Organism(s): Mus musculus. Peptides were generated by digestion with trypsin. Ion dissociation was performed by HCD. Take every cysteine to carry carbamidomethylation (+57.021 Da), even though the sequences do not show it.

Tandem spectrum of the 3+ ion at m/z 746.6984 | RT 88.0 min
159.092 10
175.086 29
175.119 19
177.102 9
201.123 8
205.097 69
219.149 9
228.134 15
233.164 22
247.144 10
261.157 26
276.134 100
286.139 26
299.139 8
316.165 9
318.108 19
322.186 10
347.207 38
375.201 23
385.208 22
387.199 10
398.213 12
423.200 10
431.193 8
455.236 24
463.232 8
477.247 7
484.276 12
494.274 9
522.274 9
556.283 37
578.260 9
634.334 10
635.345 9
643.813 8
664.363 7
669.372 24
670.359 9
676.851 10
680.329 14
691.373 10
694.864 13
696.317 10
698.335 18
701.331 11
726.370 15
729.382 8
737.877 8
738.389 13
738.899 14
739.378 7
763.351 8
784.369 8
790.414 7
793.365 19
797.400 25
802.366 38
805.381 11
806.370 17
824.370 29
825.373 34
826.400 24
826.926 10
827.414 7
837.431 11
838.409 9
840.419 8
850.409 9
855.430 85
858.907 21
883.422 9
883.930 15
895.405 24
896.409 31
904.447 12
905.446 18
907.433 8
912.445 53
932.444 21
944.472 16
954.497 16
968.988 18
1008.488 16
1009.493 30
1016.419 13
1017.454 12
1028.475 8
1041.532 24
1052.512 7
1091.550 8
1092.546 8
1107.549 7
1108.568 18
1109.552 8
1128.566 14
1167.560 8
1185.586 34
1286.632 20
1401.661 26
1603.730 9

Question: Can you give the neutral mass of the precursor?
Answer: In daltons, 2237.073, from (m/z − 1.00728) × 3.

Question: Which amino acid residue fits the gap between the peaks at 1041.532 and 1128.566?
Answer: For a gap of 87.034, the match is serine (S), with residue mass 87.032.

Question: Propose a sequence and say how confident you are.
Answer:
- FGAVFLW(ox)DTGSSVGEITGHNK, 0.90

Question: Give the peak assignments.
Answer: 261.157 -> y2, 398.213 -> y3, 455.236 -> y4, 556.283 -> y5, 669.372 -> y6, 855.430 -> y8, 954.497 -> y9, 1041.532 -> y10, 1128.566 -> y11, 1185.586 -> y12, 1286.632 -> y13, 643.813 -> y13++, 1401.661 -> y14, 701.331 -> y14++, 1603.730 -> y15, 802.366 -> y15++, 858.907 -> y16++, 932.444 -> y17++, 205.097 -> b2, 276.134 -> b3, 375.201 -> b4, 522.274 -> b5, 837.431 -> b7, 838.409 -> y8-NH3, 1167.560 -> y12-H2O, 793.365 -> y15-H2O++, 850.409 -> y16-NH3++, 1008.488 -> y19-H2O++, 177.102 -> a2, 347.207 -> a4, 494.274 -> a5, 219.149 -> internal-VF-CO, 228.134 -> internal-GAV, 247.144 -> internal-VF, 286.139 -> internal-VGE, 316.165 -> internal-LW(ox), 318.108 -> internal-W(ox)D, 431.193 -> internal-LW(ox)D, 463.232 -> internal-FLW(ox), 578.260 -> internal-FLW(ox)D, 159.092 -> imm. W

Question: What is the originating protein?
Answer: WD repeat-containing protein 1 (Wdr1, O88342), residues 127 to 147.

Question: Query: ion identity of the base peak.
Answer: The peak at m/z 276.134 is assigned to b3, which represents the first 3 residues (FGA), charge 1+.